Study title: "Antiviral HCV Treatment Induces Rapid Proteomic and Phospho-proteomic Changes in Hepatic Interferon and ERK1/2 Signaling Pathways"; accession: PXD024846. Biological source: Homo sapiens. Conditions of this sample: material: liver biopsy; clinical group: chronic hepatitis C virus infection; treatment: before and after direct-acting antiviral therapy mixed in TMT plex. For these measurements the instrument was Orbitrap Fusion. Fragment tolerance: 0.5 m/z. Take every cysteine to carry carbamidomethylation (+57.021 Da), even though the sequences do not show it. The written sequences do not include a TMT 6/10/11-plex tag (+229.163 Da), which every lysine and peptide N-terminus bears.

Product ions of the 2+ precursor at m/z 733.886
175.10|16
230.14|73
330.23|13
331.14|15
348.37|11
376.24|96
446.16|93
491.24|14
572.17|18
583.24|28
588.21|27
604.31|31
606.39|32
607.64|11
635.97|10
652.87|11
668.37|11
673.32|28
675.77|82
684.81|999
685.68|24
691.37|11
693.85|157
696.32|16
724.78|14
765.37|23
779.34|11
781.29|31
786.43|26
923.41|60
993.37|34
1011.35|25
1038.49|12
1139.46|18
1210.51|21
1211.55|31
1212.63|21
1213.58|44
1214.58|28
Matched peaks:
mz,ion
376.24,y1
491.24,y2
604.31,y3
446.16,b2
583.24,b3
696.32,b4
673.32,y4-H3PO4
786.43,y5-H3PO4
923.41,y6-H3PO4
1038.49,y7-H3PO4
765.37,b5-H3PO4
993.37,b7-H3PO4
684.81,precursor-H3PO4^2
Best hit: TDHLS(ph)LDK (very high, 99%)
Chemical formula: C55[13C]8H106N13[15N]2O22P; Share of listed intensity explained: 66%; Organism: Homo sapiens; Observed mass: 1465.757 Da; Order not shown by the fragments: T1-D2